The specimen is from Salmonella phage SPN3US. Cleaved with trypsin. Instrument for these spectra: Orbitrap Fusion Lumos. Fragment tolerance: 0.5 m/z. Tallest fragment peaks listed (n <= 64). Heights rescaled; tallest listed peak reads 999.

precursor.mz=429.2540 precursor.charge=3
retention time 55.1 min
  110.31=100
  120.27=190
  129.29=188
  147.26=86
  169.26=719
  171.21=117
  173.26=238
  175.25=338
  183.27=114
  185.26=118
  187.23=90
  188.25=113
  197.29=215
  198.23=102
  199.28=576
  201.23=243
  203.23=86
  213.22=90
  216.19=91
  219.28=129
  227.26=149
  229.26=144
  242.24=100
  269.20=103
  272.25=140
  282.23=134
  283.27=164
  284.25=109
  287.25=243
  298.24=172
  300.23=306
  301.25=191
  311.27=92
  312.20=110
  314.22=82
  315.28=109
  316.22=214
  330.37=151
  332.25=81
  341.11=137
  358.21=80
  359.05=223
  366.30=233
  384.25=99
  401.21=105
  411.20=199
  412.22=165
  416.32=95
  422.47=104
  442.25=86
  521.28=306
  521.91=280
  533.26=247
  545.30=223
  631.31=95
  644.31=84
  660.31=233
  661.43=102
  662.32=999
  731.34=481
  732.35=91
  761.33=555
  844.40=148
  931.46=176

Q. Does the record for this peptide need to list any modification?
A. Negative.

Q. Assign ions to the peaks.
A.
y1	175.25
a2	199.28
y6^2+	366.30
y3	416.32
b4	442.25
y9-H2O^2+	521.28
y4	545.30
y5	660.31
y5 isotope	661.43
y6	731.34
y6 isotope	732.35
y7	844.40
y8	931.46

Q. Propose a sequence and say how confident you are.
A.
1. LLQSIADEIKR	near certain

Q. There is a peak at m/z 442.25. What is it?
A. The peak at m/z 442.25 belongs to b4, i.e. the first 4 residues (LLQS), charge 1+.